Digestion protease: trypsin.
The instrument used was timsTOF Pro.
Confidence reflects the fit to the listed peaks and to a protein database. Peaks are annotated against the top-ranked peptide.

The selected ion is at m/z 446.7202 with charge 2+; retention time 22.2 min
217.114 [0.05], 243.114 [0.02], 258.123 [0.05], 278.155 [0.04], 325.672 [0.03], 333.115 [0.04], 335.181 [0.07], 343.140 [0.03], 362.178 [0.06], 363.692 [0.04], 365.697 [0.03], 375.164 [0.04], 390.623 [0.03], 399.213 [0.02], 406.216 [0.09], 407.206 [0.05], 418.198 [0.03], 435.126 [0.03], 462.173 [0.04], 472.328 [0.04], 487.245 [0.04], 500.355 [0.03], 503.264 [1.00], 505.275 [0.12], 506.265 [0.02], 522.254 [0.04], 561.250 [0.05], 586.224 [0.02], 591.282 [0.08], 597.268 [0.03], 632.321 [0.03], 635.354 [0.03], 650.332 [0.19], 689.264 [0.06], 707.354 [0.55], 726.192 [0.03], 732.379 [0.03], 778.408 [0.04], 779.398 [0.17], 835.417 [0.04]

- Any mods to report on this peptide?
  No reportable modification.

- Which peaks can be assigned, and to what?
  503.264,y5
707.354,y7
650.332,y6
406.216,y4
335.181,y3
278.155,y2
778.408,y8
835.417,y9
597.268,b8-H2O
325.672,y6^2
243.114,b4

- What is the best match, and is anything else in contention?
  1. GGAGFPAGMK, probability 99%